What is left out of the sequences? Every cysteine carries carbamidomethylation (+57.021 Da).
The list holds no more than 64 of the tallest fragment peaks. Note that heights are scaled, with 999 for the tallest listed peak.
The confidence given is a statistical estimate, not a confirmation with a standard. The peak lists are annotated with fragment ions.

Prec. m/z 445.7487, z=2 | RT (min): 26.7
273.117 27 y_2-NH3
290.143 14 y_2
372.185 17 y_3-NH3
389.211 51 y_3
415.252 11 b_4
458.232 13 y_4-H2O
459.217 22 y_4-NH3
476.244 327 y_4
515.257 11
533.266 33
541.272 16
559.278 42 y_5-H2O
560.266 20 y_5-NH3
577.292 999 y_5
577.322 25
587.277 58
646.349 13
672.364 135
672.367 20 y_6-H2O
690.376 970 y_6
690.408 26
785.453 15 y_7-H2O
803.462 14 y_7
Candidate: SLLTSVDR
Probability: 0.99
Lower-ranked matches: none in contention
Modified residues: none
Precursor mass error: -4.5 ppm
Cleavages seen: 6 of 7
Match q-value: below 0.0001
Precursor neutral mass: 889.483 Da

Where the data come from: organism=Caulobacter vibrioides NA1000. Experimental condition: strain: NA1000; medium: PYE. Digestion protease: trypsin. Note that the instrument was timsTOF Pro.